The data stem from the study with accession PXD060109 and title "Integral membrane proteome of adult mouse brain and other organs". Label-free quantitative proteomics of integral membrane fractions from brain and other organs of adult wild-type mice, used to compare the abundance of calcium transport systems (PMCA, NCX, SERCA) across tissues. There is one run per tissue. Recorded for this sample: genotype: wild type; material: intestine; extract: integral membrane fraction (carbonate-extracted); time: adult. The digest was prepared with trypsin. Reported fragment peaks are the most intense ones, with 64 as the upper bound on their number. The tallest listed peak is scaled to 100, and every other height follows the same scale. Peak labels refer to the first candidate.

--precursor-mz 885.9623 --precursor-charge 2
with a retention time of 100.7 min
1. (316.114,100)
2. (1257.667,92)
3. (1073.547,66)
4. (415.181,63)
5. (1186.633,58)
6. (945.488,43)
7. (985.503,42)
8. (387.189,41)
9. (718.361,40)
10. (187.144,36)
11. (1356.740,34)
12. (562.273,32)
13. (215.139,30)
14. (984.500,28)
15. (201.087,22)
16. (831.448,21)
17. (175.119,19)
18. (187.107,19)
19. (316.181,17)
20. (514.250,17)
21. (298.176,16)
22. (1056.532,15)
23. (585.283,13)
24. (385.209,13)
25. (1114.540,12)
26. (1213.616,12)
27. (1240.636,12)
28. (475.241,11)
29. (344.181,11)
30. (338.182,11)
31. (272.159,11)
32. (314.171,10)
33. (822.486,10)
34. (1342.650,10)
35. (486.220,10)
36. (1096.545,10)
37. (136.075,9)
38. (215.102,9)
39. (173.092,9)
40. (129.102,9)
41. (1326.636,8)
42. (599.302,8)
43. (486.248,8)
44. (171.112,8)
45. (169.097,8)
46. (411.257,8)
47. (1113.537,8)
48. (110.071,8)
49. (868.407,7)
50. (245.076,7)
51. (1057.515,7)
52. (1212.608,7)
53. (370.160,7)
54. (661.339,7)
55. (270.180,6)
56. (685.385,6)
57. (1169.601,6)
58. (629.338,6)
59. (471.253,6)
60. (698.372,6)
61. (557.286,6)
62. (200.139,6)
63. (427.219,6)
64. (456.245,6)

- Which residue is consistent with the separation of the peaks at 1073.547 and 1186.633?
  Gap 113.086: leucine or isoleucine (L/I), residue mass 113.084.

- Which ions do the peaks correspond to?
  y(1) (175.119) | y(2) (338.182) | y(3) (475.241) | y(4) (562.273) | y(5) (661.339) | y(6) (718.361) | y(7) (831.448) | y(8) (945.488) | y(9) (1073.547) | y(10) (1186.633) | y(11) (1257.667) | y(11)++ (629.338) | y(12) (1356.740) | b(2) (201.087) | b(3) (316.114) | b(4) (415.181) | b(5) (514.250) | b(6) (585.283) | b(7) (698.372) | y(10)-NH3 (1169.601) | y(11)-NH3 (1240.636) | a(2) (173.092) | a(4) (387.189) | internal VS-H2O (169.097) | internal VA (171.112) | internal VS (187.107) | internal DV (215.102) | internal ED (245.076) | internal VVA (270.180) | internal DVV (314.171) | internal DVVA (385.209) | imm. H (110.071) | imm. Y (136.075)

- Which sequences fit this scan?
  AEDVVALQNLGVSHYR (99%)

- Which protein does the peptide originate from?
  Lactase/phlorizin hydrolase (Lct, F8VPT3), residues 1437 to 1452.

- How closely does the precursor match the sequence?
  The error is +2.3 ppm relative to the theoretical m/z of 885.9603.